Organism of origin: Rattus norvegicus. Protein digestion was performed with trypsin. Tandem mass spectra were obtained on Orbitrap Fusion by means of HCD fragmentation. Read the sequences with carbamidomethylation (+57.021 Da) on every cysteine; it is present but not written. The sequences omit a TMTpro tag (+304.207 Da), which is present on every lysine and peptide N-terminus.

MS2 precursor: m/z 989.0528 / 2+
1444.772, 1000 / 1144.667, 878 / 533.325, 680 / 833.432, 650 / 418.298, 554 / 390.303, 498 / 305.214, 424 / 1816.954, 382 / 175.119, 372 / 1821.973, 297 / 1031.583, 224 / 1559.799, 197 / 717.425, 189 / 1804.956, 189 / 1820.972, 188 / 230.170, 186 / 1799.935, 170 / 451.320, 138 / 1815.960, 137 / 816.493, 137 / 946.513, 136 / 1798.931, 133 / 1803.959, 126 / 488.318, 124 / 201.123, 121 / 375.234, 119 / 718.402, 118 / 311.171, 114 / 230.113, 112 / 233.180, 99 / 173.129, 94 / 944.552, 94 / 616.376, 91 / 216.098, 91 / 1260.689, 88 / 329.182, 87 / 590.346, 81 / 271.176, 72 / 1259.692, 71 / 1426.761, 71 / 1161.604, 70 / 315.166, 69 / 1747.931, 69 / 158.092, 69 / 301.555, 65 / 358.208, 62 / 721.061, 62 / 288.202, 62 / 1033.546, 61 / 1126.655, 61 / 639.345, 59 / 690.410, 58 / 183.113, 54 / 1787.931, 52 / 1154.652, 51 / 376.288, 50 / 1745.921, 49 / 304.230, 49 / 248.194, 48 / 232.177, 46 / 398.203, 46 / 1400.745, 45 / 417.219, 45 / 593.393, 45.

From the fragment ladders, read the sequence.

Precursor record: m/z 989.0528 | charge 2+ | neutral mass 1976.091 Da.

Start at 19.018 (water plus a proton) and follow the y series from the C-terminus:
y1 175.119: +156.101 = R
y2 288.202: +113.083 = L/I
y3 375.234: +87.032 = S
y4 488.318: +113.084 = L/I
y5 616.376: +128.058 = Q
y6 717.425: +101.049 = T
y7 816.493: +99.068 = V
y8 944.552: +128.059 = Q
y9 1031.583: +87.031 = S
y10 1144.667: +113.084 = L/I
y11 1259.692: +115.025 = D
y13 1444.772: +185.080 = a gap consistent with A + N, or G + Q
y14 1559.799: +115.027 = D
Last y -> MH+ (whole peptide): 417.30 = L/I with the terminal +304.21

b ladder as read from the N-terminus, with a proton (1.007) as the base:
b1 418.298: +417.291 = L/I with the terminal +304.21
b2 533.325: +115.027 = D
b3 590.346: +57.021 = G
b4 718.402: +128.056 = Q
b5 833.432: +115.030 = D
b6 946.513: +113.081 = L/I
b7 1033.546: +87.033 = S
b8 1161.604: +128.058 = Q

Peptide match IDGQDISQVTQISLR; calc. mass 1976.086 Da. Telling L from I takes more than these masses.

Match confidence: near certain
Interpreted peaks: 175.119 y1 +R | 288.202 y2 +L | 375.234 y3 +S | 488.318 y4 +I | 616.376 y5 +Q | 717.425 y6 +T | 816.493 y7 +V | 944.552 y8 +Q | 1031.583 y9 +S | 1144.667 y10 +I | 1259.692 y11 +D | 1444.772 y13 +GQ | 1559.799 y14 +D | 418.298 b1 +I | 533.325 b2 +D | 590.346 b3 +G | 718.402 b4 +Q | 833.432 b5 +D | 946.513 b6 +I | 1033.546 b7 +S | 1161.604 b8 +Q | 158.092 y1-NH3 | 271.176 y2-NH3 | 358.208 y3-NH3 | 1126.655 y10-H2O | 1426.761 y13-H2O | 390.303 a1 | 690.410 a4 | 173.129 int. IS-CO | 183.113 int. IS-H2O | 201.123 int. IS | 216.098 int. SQ | 230.113 int. TQ | 311.171 int. ISQ-H2O | 315.166 int. SQV | 329.182 int. ISQ | 305.214 cleaved tag | 1260.689 y11 isotope